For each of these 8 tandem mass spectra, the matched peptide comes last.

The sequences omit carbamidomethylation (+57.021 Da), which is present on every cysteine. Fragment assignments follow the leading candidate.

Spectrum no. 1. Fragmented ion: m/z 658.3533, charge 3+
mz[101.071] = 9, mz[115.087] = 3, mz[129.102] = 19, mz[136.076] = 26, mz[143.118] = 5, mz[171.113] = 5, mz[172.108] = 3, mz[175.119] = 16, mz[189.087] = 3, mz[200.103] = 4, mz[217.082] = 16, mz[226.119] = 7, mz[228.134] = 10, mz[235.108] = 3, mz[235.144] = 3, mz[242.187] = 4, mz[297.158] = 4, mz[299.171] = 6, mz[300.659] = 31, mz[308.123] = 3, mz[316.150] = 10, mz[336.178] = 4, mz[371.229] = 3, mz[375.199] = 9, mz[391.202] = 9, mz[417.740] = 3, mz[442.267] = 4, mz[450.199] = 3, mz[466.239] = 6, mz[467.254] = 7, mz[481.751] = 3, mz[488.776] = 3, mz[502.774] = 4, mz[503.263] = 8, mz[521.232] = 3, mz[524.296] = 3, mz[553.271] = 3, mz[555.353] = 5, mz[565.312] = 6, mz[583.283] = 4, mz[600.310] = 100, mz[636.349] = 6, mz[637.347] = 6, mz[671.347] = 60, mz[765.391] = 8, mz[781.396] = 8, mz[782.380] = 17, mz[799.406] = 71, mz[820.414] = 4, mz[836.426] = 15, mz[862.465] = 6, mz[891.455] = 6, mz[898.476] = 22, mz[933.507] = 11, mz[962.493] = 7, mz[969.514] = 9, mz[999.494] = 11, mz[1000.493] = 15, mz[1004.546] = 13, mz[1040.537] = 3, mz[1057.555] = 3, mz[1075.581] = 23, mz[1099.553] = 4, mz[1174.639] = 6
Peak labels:
175.12 y_1
375.20 y_3
503.26 y_4
600.31 y_5
300.66 y_5++
671.35 y_6
336.18 y_6++
799.41 y_7
898.48 y_8
969.51 y_9
242.19 b_2
371.23 b_3
555.35 b_5
862.47 b_8
933.51 b_9
467.25 b_9++
1004.55 b_10
502.77 b_10++
1075.58 b_11
1174.64 b_12
583.28 y_5-NH3
781.40 y_7-H2O
782.38 y_7-NH3
391.20 y_7-H2O++
891.46 b_18-NH3++
143.12 int(AV-CO)
171.11 int(AV)
172.11 int(QA-CO)
200.10 int(QA)
226.12 int(PQ)
228.13 int(VQ)
235.11 int(YA)
297.16 int(QAP)
299.17 int(AVQ)
308.12 int(SGY)
442.27 int(KELA)
101.07 immonium Q
136.08 immonium Y
Best candidate: LKELASGYAAAVQAPQAER
Probability correct: 98%
Competing matches: -
Precursor mass error: +0.1 ppm; Matched intensity: 76%; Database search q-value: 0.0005

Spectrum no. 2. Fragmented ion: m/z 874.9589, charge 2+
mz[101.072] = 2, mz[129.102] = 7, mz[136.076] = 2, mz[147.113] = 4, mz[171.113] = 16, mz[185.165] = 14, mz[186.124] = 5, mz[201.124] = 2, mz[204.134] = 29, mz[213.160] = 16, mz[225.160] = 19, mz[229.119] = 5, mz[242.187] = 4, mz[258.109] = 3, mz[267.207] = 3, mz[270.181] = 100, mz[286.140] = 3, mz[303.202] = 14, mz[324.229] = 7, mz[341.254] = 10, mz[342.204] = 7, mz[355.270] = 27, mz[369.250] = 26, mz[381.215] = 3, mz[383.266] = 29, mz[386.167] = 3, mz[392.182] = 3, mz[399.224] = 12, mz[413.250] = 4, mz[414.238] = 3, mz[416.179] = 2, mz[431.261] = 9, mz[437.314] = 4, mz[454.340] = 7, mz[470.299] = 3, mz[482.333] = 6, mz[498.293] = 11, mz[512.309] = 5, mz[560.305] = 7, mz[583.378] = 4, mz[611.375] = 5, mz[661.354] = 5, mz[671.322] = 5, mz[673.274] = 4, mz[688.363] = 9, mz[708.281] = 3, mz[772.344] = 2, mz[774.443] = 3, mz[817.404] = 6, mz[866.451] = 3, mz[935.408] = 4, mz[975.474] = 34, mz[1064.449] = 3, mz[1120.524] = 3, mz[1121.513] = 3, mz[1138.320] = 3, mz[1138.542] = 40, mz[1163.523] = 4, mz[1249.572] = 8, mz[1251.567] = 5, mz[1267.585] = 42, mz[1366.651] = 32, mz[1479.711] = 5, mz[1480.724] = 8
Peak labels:
147.11 y_1
204.13 y_2
303.20 y_3
431.26 y_4
560.31 y_5
688.36 y_6
817.40 y_7
975.47 y_9
1138.54 y_10
1267.59 y_11
1366.65 y_12
171.11 b_2
270.18 b_3
383.27 b_4
482.33 b_5
611.38 b_6
774.44 b_7
129.10 y_1-H2O
186.12 y_2-H2O
413.25 y_4-H2O
414.24 y_4-NH3
1120.52 y_10-H2O
1121.51 y_10-NH3
1249.57 y_11-H2O
242.19 a_3
355.27 a_4
454.34 a_5
583.38 a_6
866.45 precursor-NH3++
185.17 int(VI-CO)
201.12 int(VE-CO)
213.16 int(VI)
229.12 int(VE)
258.11 int(EQ)
342.20 int(IVE)
369.25 int(GVIV)
386.17 int(QEQ)
392.18 int(VEY)
416.18 int(TGEQ)
101.07 immonium Q
136.08 immonium Y
Best candidate: IGVIVEYTGEQEQVGK
Probability correct: 99%
Competing matches: -
Precursor mass error: +2.3 ppm; Matched intensity: 81%; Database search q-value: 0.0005

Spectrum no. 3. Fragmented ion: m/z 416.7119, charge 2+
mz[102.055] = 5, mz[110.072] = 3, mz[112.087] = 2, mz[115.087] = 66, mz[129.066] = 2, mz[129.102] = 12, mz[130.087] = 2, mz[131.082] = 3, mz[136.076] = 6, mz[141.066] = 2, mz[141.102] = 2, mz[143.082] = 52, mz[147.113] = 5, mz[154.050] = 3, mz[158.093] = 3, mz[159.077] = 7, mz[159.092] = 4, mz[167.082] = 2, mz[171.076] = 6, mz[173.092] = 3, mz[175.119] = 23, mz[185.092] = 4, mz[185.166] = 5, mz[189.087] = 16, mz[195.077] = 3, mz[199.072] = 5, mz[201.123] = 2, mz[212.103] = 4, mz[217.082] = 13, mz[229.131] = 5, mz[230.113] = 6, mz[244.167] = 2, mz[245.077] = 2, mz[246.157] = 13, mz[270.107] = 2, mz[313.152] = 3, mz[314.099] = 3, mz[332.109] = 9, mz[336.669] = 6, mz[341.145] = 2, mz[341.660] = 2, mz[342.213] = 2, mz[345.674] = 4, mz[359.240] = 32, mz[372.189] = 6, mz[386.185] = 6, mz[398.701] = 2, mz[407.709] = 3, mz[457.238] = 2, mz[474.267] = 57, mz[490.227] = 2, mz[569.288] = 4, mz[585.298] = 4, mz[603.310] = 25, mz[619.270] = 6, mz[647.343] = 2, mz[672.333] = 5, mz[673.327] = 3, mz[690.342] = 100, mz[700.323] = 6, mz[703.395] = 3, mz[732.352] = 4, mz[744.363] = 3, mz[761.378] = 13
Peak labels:
175.12 y_1
246.16 y_2
359.24 y_3
474.27 y_4
603.31 y_5
690.34 y_6
345.67 y_6++
761.38 y_7
143.08 b_2
230.11 b_3
158.09 y_1-NH3
229.13 y_2-NH3
342.21 y_3-NH3
457.24 y_4-NH3
585.30 y_5-H2O
672.33 y_6-H2O
336.67 y_6-H2O++
372.19 y_7-H2O++
212.10 b_3-H2O
341.15 b_4-H2O
115.09 a_2
407.71 precursor-H2O++
131.08 int(AS-CO)
141.07 int(AS-H2O)
159.08 int(AS)
189.09 int(SE-CO)
199.07 int(SE-H2O)
217.08 int(SE)
245.08 int(ED)
314.10 int(SED-H2O)
332.11 int(SED)
102.06 immonium E
112.09 immonium R-NH3
Best candidate: AASEDIAR
Probability correct: 99%
Competing matches: -
Precursor mass error: +0.7 ppm; Matched intensity: 82%; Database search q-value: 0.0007

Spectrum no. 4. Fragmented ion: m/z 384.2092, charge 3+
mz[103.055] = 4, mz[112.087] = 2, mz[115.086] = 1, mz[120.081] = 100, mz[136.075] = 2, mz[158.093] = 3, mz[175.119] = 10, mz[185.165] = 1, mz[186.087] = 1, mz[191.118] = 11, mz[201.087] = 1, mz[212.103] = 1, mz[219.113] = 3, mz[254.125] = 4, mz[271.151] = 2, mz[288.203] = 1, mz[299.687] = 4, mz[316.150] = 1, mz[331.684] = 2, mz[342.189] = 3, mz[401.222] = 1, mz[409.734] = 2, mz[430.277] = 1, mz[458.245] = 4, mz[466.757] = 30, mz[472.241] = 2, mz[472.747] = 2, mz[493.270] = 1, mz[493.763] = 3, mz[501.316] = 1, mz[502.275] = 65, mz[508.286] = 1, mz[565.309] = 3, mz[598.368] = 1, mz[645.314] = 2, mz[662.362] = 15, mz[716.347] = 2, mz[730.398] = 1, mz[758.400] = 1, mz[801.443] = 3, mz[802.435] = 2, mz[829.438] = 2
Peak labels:
175.12 y_1
288.20 y_2
508.29 y_4
565.31 y_5
662.36 y_6
331.68 y_6++
409.73 y_7++
466.76 y_8++
502.28 y_9++
219.11 b_2
158.09 y_1-NH3
801.44 y_7-NH3
401.22 y_7-NH3++
458.25 y_8-NH3++
493.76 y_9-NH3++
191.12 a_2
186.09 int(AN)
212.10 int(PGG)
271.15 int(NR)
342.19 int(ANR)
112.09 immonium R-NH3
120.08 immonium F
136.08 immonium Y
Best candidate: FANRPGGYLR
Probability correct: 99%
Competing matches: -
Precursor mass error: +1.3 ppm; Matched intensity: 89%; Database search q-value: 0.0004

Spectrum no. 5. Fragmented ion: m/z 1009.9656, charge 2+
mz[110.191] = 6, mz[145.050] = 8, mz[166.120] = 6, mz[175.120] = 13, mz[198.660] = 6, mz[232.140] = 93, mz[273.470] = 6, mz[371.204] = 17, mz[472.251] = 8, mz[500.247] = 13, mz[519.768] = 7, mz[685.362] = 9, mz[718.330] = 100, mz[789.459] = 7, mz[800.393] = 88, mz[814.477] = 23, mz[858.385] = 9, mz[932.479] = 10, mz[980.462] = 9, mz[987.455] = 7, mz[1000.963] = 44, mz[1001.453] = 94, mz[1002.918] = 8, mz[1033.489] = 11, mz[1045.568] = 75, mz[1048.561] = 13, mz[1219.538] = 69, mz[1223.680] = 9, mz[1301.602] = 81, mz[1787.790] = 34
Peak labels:
175.12 y_1
232.14 y_2
718.33 y_6
1219.54 y_11
371.20 b_3
500.25 b_4
685.36 b_6
800.39 b_7
1301.60 b_12
1787.79 b_16
472.25 a_4
1000.96 precursor-H2O++
1001.45 precursor-NH3++
Best candidate: VRDEGKDGETVDWANDGR
Probability correct: 90%
Competing matches: -
Precursor mass error: +3.8 ppm; Matched intensity: 75%; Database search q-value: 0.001

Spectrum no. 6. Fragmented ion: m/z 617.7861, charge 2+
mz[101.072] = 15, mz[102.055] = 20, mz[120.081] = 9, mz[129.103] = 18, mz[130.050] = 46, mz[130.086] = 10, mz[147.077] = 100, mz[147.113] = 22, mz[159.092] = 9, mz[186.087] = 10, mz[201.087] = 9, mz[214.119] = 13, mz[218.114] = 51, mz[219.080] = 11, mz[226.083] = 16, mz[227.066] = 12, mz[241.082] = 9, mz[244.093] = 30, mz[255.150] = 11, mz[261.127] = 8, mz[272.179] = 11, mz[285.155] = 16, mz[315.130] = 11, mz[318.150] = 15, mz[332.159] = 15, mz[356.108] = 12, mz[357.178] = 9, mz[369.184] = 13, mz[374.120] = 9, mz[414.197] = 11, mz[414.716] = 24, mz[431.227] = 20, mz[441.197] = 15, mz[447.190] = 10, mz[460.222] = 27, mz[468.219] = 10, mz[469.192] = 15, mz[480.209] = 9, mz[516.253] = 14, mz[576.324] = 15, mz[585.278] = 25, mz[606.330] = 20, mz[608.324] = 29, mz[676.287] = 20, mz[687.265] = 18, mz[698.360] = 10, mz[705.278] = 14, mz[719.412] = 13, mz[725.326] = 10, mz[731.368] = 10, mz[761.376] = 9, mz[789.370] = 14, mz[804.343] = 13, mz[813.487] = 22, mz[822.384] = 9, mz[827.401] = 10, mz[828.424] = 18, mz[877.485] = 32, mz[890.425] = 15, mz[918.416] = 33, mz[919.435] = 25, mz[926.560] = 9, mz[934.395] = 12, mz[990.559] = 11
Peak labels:
147.08 y_1
218.11 y_2
332.16 y_3
431.23 y_4
374.12 b_3
705.28 b_6
804.34 b_7
130.05 y_1-NH3
201.09 y_2-NH3
315.13 y_3-NH3
414.20 y_4-NH3
241.08 b_2-H2O
356.11 b_3-H2O
469.19 b_4-H2O
687.27 b_6-H2O
102.06 a_1
285.16 int(VNA)
318.15 int(M[Oxidation]AV)
447.19 int(DIM[Oxidation]A)
101.07 immonium Q
Best candidate: EEDIM[Oxidation]AVVNAQ
Probability correct: 99%
Competing matches: -
Precursor mass error: +2.4 ppm; Matched intensity: 39%; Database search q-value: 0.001

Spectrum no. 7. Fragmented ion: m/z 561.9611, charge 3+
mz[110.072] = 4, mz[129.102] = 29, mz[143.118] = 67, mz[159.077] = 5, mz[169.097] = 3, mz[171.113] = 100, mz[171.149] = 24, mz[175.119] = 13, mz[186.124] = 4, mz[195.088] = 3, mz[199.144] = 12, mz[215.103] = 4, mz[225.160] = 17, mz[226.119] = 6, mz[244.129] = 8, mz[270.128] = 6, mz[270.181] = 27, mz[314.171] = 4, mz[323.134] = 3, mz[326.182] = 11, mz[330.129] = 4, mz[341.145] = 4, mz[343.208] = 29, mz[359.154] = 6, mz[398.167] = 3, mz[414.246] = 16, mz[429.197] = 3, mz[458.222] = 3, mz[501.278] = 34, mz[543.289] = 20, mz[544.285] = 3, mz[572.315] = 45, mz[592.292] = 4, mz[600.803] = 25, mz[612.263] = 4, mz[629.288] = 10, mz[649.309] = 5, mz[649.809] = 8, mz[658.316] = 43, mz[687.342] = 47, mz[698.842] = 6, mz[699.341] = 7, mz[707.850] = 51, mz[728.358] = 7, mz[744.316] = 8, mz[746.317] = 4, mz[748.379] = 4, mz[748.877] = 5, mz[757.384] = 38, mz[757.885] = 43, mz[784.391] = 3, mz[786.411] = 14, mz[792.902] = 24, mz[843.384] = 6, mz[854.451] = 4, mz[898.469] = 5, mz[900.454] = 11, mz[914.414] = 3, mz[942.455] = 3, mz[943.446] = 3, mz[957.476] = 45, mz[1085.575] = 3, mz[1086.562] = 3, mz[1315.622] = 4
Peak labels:
175.12 y_1
343.21 y_3
414.25 y_4
501.28 y_5
572.32 y_6
687.34 y_7
786.41 y_8
900.45 y_9
957.48 y_10
1085.58 y_11
543.29 y_11++
600.80 y_12++
1315.62 y_13
658.32 y_13++
707.85 y_14++
757.38 y_15++
792.90 y_16++
171.11 b_2
270.18 b_3
898.47 b_9
326.18 y_3-NH3
649.31 y_13-H2O++
649.81 y_13-NH3++
698.84 y_14-H2O++
699.34 y_14-NH3++
748.38 y_15-H2O++
748.88 y_15-NH3++
784.39 y_16-NH3++
143.12 a_2
159.08 int(AS)
169.10 int(AP)
171.15 int(VV-CO)
186.12 int(KG)
199.14 int(VV)
215.10 int(VD)
244.13 int(DK)
314.17 int(VVD)
330.13 int(VDD)
359.15 int(DDK)
429.20 int(VVDD)
458.22 int(VDDK)
757.89 y_15++ iso1
Best candidate: VAVVDDKGNVDASAPAR
Probability correct: 99%
Competing matches: -
Precursor mass error: +1.6 ppm; Matched intensity: 86%; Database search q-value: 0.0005

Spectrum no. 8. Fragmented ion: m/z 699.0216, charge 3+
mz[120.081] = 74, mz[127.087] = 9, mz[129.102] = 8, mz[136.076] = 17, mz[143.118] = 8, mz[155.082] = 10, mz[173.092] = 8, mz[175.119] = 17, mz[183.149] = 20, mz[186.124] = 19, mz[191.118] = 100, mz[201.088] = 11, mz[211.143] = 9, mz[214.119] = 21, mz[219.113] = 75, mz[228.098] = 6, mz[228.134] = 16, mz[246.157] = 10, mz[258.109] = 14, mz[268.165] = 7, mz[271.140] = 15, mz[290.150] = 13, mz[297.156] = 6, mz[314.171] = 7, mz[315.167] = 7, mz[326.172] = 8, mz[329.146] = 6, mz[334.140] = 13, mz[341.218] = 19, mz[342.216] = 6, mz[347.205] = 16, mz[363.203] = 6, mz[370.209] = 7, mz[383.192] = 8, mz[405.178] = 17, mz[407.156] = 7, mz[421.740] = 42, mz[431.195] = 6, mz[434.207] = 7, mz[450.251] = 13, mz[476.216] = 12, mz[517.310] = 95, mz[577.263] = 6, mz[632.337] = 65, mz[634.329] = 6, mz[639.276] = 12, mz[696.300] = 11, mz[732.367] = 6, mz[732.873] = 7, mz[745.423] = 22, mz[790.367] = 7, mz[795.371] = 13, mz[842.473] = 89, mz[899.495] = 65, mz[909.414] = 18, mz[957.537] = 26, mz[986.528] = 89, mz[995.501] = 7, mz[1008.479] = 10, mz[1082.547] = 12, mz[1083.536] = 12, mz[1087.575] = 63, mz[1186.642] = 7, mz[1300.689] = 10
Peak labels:
175.12 y_1
246.16 y_2
347.21 y_3
517.31 y_5
632.34 y_6
745.42 y_7
842.47 y_8
421.74 y_8++
899.50 y_9
450.25 y_9++
986.53 y_10
1087.58 y_11
1186.64 y_12
1300.69 y_13
219.11 b_2
290.15 b_3
405.18 b_4
476.22 b_5
639.28 b_6
696.30 b_7
795.37 b_8
909.41 b_9
1008.48 b_10
191.12 a_2
127.09 int(GP-CO)
155.08 int(GP)
173.09 int(TA)
183.15 int(PL-CO)
186.12 int(VN-CO)
211.14 int(PL)
214.12 int(VN)
258.11 int(ADA)
268.17 int(GPL)
271.14 int(GVN)
297.16 int(NVT-H2O)
315.17 int(NVT)
326.17 int(PLD)
334.14 int(FAD)
370.21 int(GVNV)
383.19 int(GPLD)
407.16 int(DAYG)
434.21 int(YGVN)
120.08 immonium F
136.08 immonium Y
Best candidate: AFADAYGVNVTSGPLDGLTAR
Probability correct: 99%
Competing matches: -
Precursor mass error: +2.3 ppm; Matched intensity: 86%; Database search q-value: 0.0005

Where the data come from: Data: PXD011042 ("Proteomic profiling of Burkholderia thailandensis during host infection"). Species listed for the study: Homo sapiens and Burkholderia thailandensis. The study applies BONCAT labelling (azidonorleucine incorporated through an engineered methionyl-tRNA synthetase, then biotin click chemistry and streptavidin enrichment) to Burkholderia thailandensis. It profiles the bacterial proteome during infection of A549 human lung epithelial cells and compares it with bacterial monoculture in LB. Input lysates and enriched eluates were analysed, with three biological replicates per condition for the quantitative comparison. Digestion of the proteins employed trypsin. Measured on Q Exactive.